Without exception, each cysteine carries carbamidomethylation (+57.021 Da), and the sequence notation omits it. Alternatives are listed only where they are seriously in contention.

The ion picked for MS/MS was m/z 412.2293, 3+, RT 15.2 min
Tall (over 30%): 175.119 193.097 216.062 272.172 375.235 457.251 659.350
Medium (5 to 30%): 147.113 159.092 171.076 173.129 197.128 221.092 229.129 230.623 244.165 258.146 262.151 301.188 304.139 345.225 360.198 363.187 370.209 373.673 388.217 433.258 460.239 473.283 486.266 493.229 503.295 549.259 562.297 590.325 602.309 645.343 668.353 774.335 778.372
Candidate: KATSLGSSQLSR
Reliability: confident
Close rivals: none close
Chemical formula: C50H91N17O19 | Calculated mass: 1233.6677 Da | Backbone bonds with an ion: 7 of 11 | Residues the ladder does not order: K1-T3, L5-S7
Assigned peaks: 175.119 -> y1; 262.151 -> y2; 375.235 -> y3; 503.295 -> y4; 590.325 -> y5; 301.188 -> b3; 388.217 -> b4; 486.266 -> y4-NH3; 659.350 -> y6-H2O; 370.209 -> b4-H2O; 258.146 -> internal-SLG

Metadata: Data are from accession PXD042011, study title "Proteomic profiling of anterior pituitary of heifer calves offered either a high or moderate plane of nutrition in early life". The analysed material came from Bos taurus. Sample details: material: anterior pituitary; treatment: high plane of nutrition; time: 21 weeks of age. Proteolytic enzyme: trypsin. Note that the data were acquired on Q Exactive HF with HCD fragmentation.